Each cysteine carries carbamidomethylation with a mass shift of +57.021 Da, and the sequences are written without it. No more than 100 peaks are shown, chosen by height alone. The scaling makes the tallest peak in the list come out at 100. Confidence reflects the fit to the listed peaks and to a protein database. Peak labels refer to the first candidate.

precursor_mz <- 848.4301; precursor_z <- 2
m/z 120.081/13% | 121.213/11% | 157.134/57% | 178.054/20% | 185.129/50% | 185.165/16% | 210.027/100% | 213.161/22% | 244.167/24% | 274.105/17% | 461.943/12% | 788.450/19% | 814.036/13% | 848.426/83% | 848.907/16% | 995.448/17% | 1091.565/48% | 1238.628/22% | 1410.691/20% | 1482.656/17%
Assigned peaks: 244.167 (y2 +PK), 788.450 (y8), 1091.565 (y11 +SSE), 1238.628 (y12 +F), 1410.691 (y14 +GD), 185.129 (b2 +AI), 995.448 (b10), 157.134 (a2), 848.426 (prec++), 274.105 (int. TGD), 120.081 (immonium F)
First choice: AITGDFSSESGSISLPK
Confidence: high, 90%
Runners-up: n/a
Modified residues: none
Molecular formula: C73H118N18O28
Error: +5.5 ppm
Neutral mass: 1694.846 Da
Order not fixed by the main ion series: A1-I2, G4-D5, S7-E9, G11-L15, P16-K17

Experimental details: The peptides result from digestion with trypsin. Acquired on Q Exactive.